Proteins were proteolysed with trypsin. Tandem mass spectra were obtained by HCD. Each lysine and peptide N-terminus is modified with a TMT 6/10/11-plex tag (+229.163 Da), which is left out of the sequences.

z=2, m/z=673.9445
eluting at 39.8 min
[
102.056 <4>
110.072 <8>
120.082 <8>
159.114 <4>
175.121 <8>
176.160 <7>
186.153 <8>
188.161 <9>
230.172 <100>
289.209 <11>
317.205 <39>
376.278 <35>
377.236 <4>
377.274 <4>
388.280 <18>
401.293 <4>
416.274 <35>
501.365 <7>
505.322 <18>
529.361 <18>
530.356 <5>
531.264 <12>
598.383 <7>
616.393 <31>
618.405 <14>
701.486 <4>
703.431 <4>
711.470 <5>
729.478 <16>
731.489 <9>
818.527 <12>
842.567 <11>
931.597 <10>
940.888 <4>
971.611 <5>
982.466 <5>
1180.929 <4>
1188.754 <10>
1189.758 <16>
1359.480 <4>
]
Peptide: SVLSLIEK (confidence 99%)
Monoisotopic mass: 1345.8586 Da
Precursor mass error: +11.7 ppm
Explained intensity: 74%
Bonds covered: 7 of 7
Labelled peaks: 376.278 is y1, 505.322 is y2, 618.405 is y3, 731.489 is y4, 818.527 is y5, 317.205 is b1, 416.274 is b2, 529.361 is b3, 616.393 is b4, 729.478 is b5, 842.567 is b6, 971.611 is b7, 598.383 is b4-H2O, 711.470 is b5-H2O, 289.209 is a1, 388.280 is a2, 501.365 is a3, 701.486 is a5, 102.056 is E immonium, 230.172 is tag ion